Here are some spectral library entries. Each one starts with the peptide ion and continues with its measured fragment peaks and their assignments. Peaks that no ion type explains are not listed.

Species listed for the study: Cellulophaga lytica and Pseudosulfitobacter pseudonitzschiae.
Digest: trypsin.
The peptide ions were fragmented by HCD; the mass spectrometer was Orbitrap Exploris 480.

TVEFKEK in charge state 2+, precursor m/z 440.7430
101.107 (5.2) imm K
102.055 (4.9) imm E
120.081 (20.1) imm F
129.102 (81.4) y_1-H2O
130.086 (9.0) y_1-NH3
147.113 (13.0) y_1
173.129 (100.0) a_2
201.123 (40.9) b_2
229.120 (3.6) internal VE
276.160 (5.2) y_2
312.154 (3.4) b_3-H2O
331.682 (5.7) y_5-H2O(2+)
404.250 (9.7) y_3
432.225 (12.7) precursor-NH3(2+)
534.255 (9.7) internal EFKE
551.320 (17.0) y_4
662.343 (17.6) y_5-H2O
663.333 (5.7) y_5-NH3
680.362 (82.7) y_5
716.371 (5.8) b_6-H2O
779.435 (9.5) y_6
Probability: 0.99

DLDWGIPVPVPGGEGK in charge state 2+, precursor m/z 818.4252
129.102 (1.1) y_1-H2O
159.092 (10.9) imm W
169.133 (2.3) internal PV-CO
197.129 (4.3) internal PV
201.124 (2.7) a_2
229.118 (3.7) b_2
244.108 (5.3) internal WG
274.119 (2.1) internal DW-CO
294.181 (2.3) internal PVP
302.114 (4.7) internal DW
341.148 (2.3) internal PGGE
344.145 (9.3) b_3
357.191 (1.6) internal WGI
359.135 (7.8) internal DWG
393.249 (4.8) internal PVPV
447.220 (1.3) y_5
468.759 (1.3) y_10(2+)
472.218 (5.2) internal LDWG
502.227 (1.9) a_4
526.261 (3.8) y_6-H2O
530.225 (2.5) b_4
544.273 (63.7) y_6
559.253 (4.3) a_5
569.236 (3.7) b_5-H2O
587.246 (38.0) b_5
643.341 (1.1) y_7
672.337 (5.3) a_6
682.318 (2.1) b_6-H2O
700.331 (15.6) b_6
722.381 (1.5) y_8-H2O
740.394 (41.2) y_8
839.460 (2.1) y_9
896.452 (1.2) b_8
936.515 (100.0) y_10
1049.599 (3.2) y_11
1106.621 (9.5) y_12
Probability: 0.99

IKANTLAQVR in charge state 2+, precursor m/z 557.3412
101.071 (2.2) imm Q
175.119 (6.9) y_1
200.139 (19.8) internal KA
228.135 (26.1) internal QV
242.186 (12.6) b_2
313.225 (5.1) b_3
314.182 (2.3) internal KAN
329.183 (9.7) internal NTL
473.283 (11.0) y_4
491.793 (3.4) y_9-H2O(2+)
492.290 (6.3) y_9-NH3(2+)
500.799 (45.3) y_9(2+)
548.333 (2.5) precursor-H2O(2+)
586.367 (9.9) y_5
687.415 (11.5) y_6
784.435 (2.1) y_7-NH3
801.458 (29.0) y_7
854.482 (3.3) y_8-H2O
855.476 (5.2) y_8-NH3
872.496 (100.0) y_8
1000.590 (4.5) y_9
Probability: 0.99

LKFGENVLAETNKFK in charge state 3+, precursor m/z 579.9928
102.055 (4.6) imm E
120.081 (9.2) imm F
129.102 (100.0) y_1-H2O
147.113 (6.1) y_1
242.186 (12.2) b_2
243.144 (4.2) internal NK
294.181 (6.2) y_2
301.115 (4.5) internal GEN
344.194 (4.0) internal TNK
374.704 (4.4) y_6-H2O(2+)
389.256 (4.4) b_3
400.186 (3.8) internal GENV
419.227 (7.3) y_7(2+)
422.276 (5.7) y_3
448.183 (6.9) internal FGEN
475.767 (5.0) y_8(2+)
536.322 (6.2) y_4
542.295 (6.0) b_10-H2O(2+)
582.326 (3.8) y_10(2+)
637.367 (16.6) y_5
672.338 (4.4) b_6-NH3
675.353 (15.9) y_12(2+)
689.362 (18.6) b_6
740.382 (7.4) y_13-NH3(2+)
748.893 (36.1) y_13(2+)
760.438 (12.0) a_7
766.410 (25.8) y_6
771.405 (5.2) b_7-NH3
788.430 (35.9) b_7
804.432 (4.2) y_14-NH3(2+)
812.940 (8.9) y_14(2+)
819.436 (3.6) y_7-H2O
837.447 (69.5) y_7
950.531 (36.3) y_8
1049.607 (3.8) y_9
Probability: 0.99